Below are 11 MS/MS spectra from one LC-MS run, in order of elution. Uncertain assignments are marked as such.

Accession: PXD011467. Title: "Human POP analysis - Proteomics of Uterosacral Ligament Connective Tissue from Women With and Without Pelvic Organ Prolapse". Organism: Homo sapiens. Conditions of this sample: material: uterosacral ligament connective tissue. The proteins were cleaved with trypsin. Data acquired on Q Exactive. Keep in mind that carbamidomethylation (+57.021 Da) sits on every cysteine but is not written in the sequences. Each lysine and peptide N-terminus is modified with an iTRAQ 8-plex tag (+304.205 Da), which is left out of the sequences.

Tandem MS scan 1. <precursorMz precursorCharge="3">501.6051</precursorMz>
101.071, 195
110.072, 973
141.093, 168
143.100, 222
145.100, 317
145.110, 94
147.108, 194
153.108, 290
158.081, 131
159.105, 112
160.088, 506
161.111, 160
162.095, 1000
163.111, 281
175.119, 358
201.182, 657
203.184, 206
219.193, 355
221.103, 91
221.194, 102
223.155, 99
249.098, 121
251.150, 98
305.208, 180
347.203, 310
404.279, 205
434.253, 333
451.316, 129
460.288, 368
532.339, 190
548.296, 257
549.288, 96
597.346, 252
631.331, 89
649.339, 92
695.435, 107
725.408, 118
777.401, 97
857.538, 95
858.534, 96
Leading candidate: ENTQQHITAR via the M+1 peak 0.99
Calculated mass: 1500.7952 Da; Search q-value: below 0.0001; Source protein: Cathepsin G (CTSG, P08311); Stretches of unproven order: T8-A9
Annotated peaks: 101.071 -> immonium Q | 110.072 -> immonium H | 175.119 -> y1 | 347.203 -> y3 | 434.253 -> b1 | 460.288 -> y4 | 548.296 -> b2 | 597.346 -> y5 | 631.331 -> b3-18 | 649.339 -> b3 | 725.408 -> y6 | 777.401 -> b4

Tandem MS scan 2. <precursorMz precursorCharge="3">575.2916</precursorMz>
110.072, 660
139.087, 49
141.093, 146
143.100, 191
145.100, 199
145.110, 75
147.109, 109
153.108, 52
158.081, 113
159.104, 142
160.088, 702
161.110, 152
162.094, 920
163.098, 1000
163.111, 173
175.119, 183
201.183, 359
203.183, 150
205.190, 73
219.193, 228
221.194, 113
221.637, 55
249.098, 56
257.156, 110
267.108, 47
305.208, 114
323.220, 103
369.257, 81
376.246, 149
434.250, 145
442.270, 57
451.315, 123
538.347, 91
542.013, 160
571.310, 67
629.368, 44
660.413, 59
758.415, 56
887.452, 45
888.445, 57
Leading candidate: EHQ(deam)HEEIQNVR 0.75; EHQHEEIQNVR via the M+1 peak 0.05
Annotated peaks, assuming the first: 110.072 -> immonium H | 175.119 -> y1 | 257.156 -> y2-17 | 305.208 -> whole tag | 434.250 -> b1 | 571.310 -> b2 | 629.368 -> y5 | 758.415 -> y6 | 887.452 -> y7

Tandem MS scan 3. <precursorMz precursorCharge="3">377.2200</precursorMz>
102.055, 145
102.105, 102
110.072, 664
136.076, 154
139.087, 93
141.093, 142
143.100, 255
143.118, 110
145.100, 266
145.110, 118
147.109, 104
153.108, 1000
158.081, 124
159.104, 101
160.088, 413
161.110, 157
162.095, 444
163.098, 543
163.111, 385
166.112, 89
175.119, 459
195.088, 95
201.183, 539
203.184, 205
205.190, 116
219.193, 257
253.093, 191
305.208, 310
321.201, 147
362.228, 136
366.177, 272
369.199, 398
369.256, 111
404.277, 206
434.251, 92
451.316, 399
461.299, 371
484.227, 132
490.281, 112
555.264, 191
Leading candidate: VGIADGHR via the M+1 peak 0.99
Calculated mass: 1127.6354 Da; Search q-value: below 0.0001; Source protein: ATP-dependent 6-phosphofructokinase, platelet type (PFKP, Q01813); Stretches of unproven order: G6-H7
Annotated peaks: 110.072 -> immonium H | 175.119 -> y1 | 369.199 -> y3 | 404.277 -> b1 | 461.299 -> b2 | 484.227 -> y4 | 555.264 -> y5

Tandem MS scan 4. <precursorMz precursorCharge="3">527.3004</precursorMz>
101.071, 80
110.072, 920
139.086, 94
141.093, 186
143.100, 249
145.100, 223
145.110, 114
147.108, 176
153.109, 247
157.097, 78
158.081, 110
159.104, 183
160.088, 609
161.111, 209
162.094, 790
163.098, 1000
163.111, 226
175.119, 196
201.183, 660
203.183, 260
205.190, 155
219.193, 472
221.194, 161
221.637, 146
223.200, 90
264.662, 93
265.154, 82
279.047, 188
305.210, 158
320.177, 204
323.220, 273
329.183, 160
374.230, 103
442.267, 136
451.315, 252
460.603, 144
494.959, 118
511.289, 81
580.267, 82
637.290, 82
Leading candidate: no confident match

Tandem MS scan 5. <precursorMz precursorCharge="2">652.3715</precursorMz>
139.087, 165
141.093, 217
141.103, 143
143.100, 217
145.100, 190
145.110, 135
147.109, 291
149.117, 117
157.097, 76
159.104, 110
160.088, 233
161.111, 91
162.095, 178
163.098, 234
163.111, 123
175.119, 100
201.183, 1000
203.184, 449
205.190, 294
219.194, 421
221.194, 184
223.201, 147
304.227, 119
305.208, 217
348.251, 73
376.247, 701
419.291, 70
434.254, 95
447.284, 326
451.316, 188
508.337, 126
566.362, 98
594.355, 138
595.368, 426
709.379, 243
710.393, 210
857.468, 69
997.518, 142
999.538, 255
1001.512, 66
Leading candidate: AAFN(deam)SGK 0.99
Calculated mass: 1302.7393 Da; Precursor mass error: -8.3 ppm; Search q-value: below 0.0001; Source protein: Glyceraldehyde-3-phosphate dehydrogenase (GAPDH, P04406); Stretches of unproven order: none
Annotated peaks: 305.208 -> whole tag | 348.251 -> a1 | 376.247 -> b1 | 419.291 -> a2 | 447.284 -> b2 | 451.316 -> y1 | 508.337 -> y2 | 566.362 -> a3 | 594.355 -> b3 | 595.368 -> y3 | 709.379 -> b4 | 710.393 -> y4 | 857.468 -> y5

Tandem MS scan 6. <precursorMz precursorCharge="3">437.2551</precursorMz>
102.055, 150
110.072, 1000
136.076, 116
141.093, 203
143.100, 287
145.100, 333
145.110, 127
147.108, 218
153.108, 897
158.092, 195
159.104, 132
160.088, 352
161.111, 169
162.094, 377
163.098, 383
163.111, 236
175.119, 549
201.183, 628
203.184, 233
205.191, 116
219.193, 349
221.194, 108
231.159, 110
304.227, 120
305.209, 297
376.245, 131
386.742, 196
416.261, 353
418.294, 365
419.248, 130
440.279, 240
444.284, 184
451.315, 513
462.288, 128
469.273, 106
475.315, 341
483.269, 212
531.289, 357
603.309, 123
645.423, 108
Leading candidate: RFVEQ(deam)VAR 0.60
Annotated peaks: 102.055 -> immonium E | 158.092 -> y1-17 | 175.119 -> y1 | 231.159 -> b1^2 | 483.269 -> b5^2 | 603.309 -> y5

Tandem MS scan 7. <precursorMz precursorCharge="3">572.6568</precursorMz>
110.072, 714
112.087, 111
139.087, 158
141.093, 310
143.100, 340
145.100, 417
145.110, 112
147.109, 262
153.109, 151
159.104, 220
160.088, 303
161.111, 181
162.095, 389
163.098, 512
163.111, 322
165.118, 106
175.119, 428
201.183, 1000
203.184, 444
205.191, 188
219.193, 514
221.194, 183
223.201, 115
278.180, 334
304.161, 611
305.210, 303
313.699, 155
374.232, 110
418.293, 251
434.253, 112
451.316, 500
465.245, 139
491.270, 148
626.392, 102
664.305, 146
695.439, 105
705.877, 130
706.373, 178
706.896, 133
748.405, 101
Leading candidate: EDDSIRPFK via the M+1 peak 0.45
Annotated peaks: 112.087 -> immonium R-17 | 305.210 -> whole tag | 434.253 -> b1 | 451.316 -> y1 | 664.305 -> b3 | 695.439 -> y3

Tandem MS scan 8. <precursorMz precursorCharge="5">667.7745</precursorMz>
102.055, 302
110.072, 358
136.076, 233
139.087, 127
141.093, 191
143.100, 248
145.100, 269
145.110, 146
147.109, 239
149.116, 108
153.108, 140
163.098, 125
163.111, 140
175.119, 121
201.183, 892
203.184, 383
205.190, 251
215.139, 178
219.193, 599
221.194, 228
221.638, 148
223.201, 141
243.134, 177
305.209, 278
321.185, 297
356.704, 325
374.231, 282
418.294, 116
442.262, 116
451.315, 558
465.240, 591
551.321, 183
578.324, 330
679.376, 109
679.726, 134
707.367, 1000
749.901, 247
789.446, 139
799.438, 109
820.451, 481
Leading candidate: CLELFSELAEDKENYKK via the M+2 peak 0.85
Calculated mass: 3331.8409 Da; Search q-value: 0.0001; Source protein: Heat shock protein HSP 90-beta (HSP90AB1, P08238); Stretches of unproven order: S6-L8, A9-K16
Annotated peaks: 102.055 -> immonium E | 136.076 -> immonium Y | 305.209 -> whole tag | 451.315 -> y1 | 465.240 -> b1 | 578.324 -> b2 | 679.376 -> a3 | 679.726 -> y9^3 | 707.367 -> b3 | 789.446 -> y12^3 | 820.451 -> b4

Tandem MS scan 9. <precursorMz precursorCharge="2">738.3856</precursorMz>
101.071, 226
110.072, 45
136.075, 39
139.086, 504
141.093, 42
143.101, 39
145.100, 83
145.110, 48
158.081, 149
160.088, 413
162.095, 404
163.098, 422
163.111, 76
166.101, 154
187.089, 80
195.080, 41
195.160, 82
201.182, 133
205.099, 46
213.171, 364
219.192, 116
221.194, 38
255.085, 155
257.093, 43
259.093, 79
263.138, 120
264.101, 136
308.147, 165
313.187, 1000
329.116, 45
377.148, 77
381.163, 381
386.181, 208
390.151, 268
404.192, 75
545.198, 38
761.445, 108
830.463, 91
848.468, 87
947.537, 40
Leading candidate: GQGTLSVVTM(ox)Y 0.45
Annotated peaks: 101.071 -> immonium Q | 136.075 -> immonium Y | 329.116 -> y2 | 761.445 -> b5 | 830.463 -> b6-18 | 848.468 -> b6 | 947.537 -> b7

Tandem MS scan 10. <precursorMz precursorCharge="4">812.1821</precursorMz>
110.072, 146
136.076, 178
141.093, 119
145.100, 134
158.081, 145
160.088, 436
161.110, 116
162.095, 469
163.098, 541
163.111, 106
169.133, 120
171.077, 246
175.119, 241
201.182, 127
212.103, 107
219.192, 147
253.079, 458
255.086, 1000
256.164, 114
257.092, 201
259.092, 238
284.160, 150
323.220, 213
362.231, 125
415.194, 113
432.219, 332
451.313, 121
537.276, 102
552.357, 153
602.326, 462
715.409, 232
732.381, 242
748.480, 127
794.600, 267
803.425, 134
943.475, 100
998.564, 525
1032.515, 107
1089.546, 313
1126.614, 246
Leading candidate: GPSGEAGTAGPP(ox)GTPGPQGLLGAP(ox)GILGLP(ox)GSR 0.20; GPSGEAGTAGPPGTP(ox)GPQGLLGAP(ox)GILGLP(ox)GSR 0.20
Annotated peaks, assuming the first: 160.088 -> y3^2 | 175.119 -> y1 | 284.160 -> int(P(ox)GI) | 362.231 -> b1 | 415.194 -> y4-17 | 432.219 -> y4 | 602.326 -> y6 | 715.409 -> y7 | 732.381 -> b5 | 803.425 -> b6 | 943.475 -> b8-18 | 998.564 -> y10 | 1032.515 -> b9 | 1089.546 -> b10 | 1126.614 -> y12

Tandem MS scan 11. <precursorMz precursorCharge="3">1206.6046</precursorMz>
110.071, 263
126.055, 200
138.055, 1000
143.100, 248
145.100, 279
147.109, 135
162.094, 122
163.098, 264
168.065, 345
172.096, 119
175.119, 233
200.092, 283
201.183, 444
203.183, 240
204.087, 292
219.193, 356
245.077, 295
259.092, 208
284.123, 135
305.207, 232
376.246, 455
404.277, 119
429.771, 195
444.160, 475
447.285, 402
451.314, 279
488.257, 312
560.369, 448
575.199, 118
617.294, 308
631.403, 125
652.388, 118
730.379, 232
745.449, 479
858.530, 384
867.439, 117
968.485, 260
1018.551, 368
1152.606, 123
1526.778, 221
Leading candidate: AALANLCIGDVITAIDGENTSNMTHLEAQNR via the M+1 peak 0.85
Calculated mass: 3615.7928 Da; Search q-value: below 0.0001; Source protein: PDZ and LIM domain protein 1 (PDLIM1, O00151); Stretches of unproven order: I8-M23, A28-N30
Annotated peaks: 110.071 -> immonium H | 175.119 -> y1 | 376.246 -> b1 | 447.285 -> b2 | 488.257 -> y4 | 560.369 -> b3 | 617.294 -> y5 | 631.403 -> b4 | 730.379 -> y6 | 745.449 -> b5 | 858.530 -> b6 | 867.439 -> y7 | 968.485 -> y8 | 1018.551 -> b7